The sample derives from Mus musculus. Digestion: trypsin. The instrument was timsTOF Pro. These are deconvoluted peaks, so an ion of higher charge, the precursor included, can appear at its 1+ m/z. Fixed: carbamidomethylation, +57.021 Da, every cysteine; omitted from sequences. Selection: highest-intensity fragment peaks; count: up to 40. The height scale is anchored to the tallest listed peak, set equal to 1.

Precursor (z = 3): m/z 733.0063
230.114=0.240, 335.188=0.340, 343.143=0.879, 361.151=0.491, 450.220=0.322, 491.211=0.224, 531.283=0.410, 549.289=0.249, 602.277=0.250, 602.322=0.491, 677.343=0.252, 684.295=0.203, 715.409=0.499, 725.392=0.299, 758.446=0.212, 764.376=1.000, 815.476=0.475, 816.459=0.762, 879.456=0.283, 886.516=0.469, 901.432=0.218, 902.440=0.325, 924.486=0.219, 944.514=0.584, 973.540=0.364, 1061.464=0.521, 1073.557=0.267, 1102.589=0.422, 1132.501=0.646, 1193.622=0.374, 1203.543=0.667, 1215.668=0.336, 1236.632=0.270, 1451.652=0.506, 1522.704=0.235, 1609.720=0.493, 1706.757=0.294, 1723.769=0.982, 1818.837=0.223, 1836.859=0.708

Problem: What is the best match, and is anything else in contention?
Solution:
1. CSIINSATFAACHSQVDSTK (0.99)

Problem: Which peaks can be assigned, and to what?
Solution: y7 764.376, y16 1723.769, b3-H2O 343.143, y17 1836.859, y11 1203.543, y10 1132.501, y9 1061.464, y13 1451.652, y15 1609.720, b3 361.151, y5-H2O 531.283, y3 335.188, y4 450.220, y16-NH3 1706.757, y6 677.343, y11^2+ 602.277, y5 549.289, y14 1522.704, y17-H2O 1818.837, y8 901.432

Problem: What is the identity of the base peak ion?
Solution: mz=764.376; ion=y7; description=the last 7 residues (SQVDSTK), charge 1+